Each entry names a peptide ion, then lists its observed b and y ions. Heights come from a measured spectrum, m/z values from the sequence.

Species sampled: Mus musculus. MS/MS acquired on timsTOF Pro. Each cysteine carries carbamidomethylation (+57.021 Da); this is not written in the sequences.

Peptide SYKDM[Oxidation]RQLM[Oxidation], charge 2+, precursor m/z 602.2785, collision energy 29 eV
Mz 379.198 Int 830 b(3)
Mz 407.196 Int 980 y(3)
Mz 494.225 Int 600 b(4)
Mz 563.297 Int 620 y(4)
Mz 641.260 Int 830 b(5)
Mz 710.332 Int 610 y(5)
Mz 825.359 Int 730 y(6)
Mz 925.420 Int 130 b(7)
Mz 953.454 Int 1000 y(7)

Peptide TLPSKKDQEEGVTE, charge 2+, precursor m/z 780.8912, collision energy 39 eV
Mz 399.224 Int 1000 b(4)
Mz 405.198 Int 340 y(4)
Mz 534.241 Int 632 y(5)
Mz 663.283 Int 585 y(6)
Mz 770.441 Int 802 b(7)
Mz 791.342 Int 198 y(7)
Mz 898.499 Int 85 b(8)
Mz 1034.464 Int 443 y(9)

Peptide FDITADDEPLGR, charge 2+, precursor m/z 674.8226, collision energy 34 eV
Mz 345.224 Int 234 y(3)
Mz 376.187 Int 223 b(3)
Mz 442.277 Int 772 y(4)
Mz 477.234 Int 239 b(4)
Mz 548.271 Int 375 b(5)
Mz 571.320 Int 310 y(5)
Mz 663.298 Int 250 b(6)
Mz 686.347 Int 609 y(6)
Mz 778.325 Int 49 b(7)
Mz 801.374 Int 1000 y(7)
Mz 872.411 Int 908 y(8)
Mz 907.368 Int 380 b(8)
Mz 973.458 Int 717 y(9)
Mz 1086.543 Int 625 y(10)

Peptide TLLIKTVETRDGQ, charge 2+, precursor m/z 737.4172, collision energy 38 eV
Mz 319.125 Int 64 y(3)
Mz 328.223 Int 572 b(3)
Mz 441.307 Int 278 b(4)
Mz 475.226 Int 130 y(4)
Mz 569.402 Int 129 b(5)
Mz 576.274 Int 389 y(5)
Mz 670.450 Int 137 b(6)
Mz 705.316 Int 318 y(6)
Mz 769.518 Int 83 b(7)
Mz 804.385 Int 414 y(7)
Mz 898.561 Int 116 b(8)
Mz 905.432 Int 1000 y(8)
Mz 999.608 Int 45 b(9)
Mz 1033.527 Int 526 y(9)

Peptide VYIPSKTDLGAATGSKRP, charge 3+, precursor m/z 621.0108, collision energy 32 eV
Mz 323.188 Int 72 y(6) 2+
Mz 358.706 Int 54 y(7) 2+
Mz 376.223 Int 118 b(3)
Mz 400.267 Int 61 y(3)
Mz 422.735 Int 56 y(9) 2+
Mz 473.276 Int 60 b(4)
Mz 479.277 Int 83 y(10) 2+
Mz 487.299 Int 70 y(4)
Mz 509.284 Int 47 b(9) 2+
Mz 536.791 Int 36 y(11) 2+
Mz 544.320 Int 110 y(5)
Mz 573.314 Int 40 b(11) 2+
Mz 587.315 Int 42 y(12) 2+
Mz 645.368 Int 171 y(6)
Mz 651.362 Int 118 y(13) 2+
Mz 694.878 Int 93 y(14) 2+
Mz 716.405 Int 165 y(7)
Mz 743.405 Int 1000 y(15) 2+
Mz 787.442 Int 34 y(8)
Mz 789.451 Int 19 b(7)
Mz 795.430 Int 7 b(16) 2+
Mz 799.947 Int 249 y(16) 2+
Mz 844.464 Int 158 y(9)
Mz 873.481 Int 15 b(17) 2+
Mz 881.478 Int 121 y(17) 2+
Mz 904.477 Int 56 b(8)
Mz 957.548 Int 39 y(10)
Mz 1017.562 Int 36 b(9)
Mz 1072.575 Int 38 y(11)
Mz 1074.583 Int 52 b(10)

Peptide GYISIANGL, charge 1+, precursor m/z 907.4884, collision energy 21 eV
Mz 487.287 Int 519 y(5)
Mz 534.292 Int 759 b(5)
Mz 574.320 Int 611 y(6)
Mz 605.329 Int 778 b(6)
Mz 719.372 Int 833 b(7)
Mz 776.394 Int 1000 b(8)